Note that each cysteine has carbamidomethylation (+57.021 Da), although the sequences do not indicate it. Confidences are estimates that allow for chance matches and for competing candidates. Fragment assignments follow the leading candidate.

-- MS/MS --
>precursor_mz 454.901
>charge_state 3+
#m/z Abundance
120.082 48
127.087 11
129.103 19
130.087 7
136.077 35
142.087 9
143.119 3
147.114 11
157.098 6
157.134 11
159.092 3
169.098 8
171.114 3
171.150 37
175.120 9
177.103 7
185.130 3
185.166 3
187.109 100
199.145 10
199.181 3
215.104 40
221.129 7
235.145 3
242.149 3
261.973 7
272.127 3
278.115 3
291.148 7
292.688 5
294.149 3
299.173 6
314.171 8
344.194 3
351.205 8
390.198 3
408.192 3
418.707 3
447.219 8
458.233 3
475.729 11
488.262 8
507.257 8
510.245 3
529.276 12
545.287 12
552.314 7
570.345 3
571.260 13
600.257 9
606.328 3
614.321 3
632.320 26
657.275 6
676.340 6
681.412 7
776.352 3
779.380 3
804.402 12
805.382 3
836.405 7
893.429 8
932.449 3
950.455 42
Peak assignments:
mz,ion
187.109,a2
120.082,imm F
950.455,y10
215.104,b2
171.150,int. VV-CO
632.320,y6
129.103,y1-H2O
545.287,y5
147.114,y1
475.729,y10²⁺
199.145,int. VV
314.171,b3
351.205,y3
488.262,y4
893.429,y9
447.219,y9²⁺
130.087,y1-NH3
836.405,y8
157.098,int. VG
418.707,y8²⁺
932.449,y10-H2O
779.380,y7
390.198,y7²⁺
Likeliest peptide: DVVVGGGFSGHGFK 0.99
Modified residues: none; Calculated mass: 1361.6728 Da; Explained intensity: 62%; Backbone bonds with an ion: 11 of 13; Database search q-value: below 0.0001; Order not shown by the fragments: D1-V2, G12-F13

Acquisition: Material from Arabidopsis thaliana was analysed. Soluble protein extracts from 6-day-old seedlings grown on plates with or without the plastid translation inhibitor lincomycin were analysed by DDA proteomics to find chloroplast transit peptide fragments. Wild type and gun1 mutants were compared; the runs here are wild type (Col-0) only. Experimental condition: strain: Col-0; genotype: wild type; material: seedlings (cotyledons); treatment: lincomycin; time: 6 days after sowing; extract: soluble protein fraction. Digestion of the proteins employed trypsin. Mass spectrometer used: Q Exactive.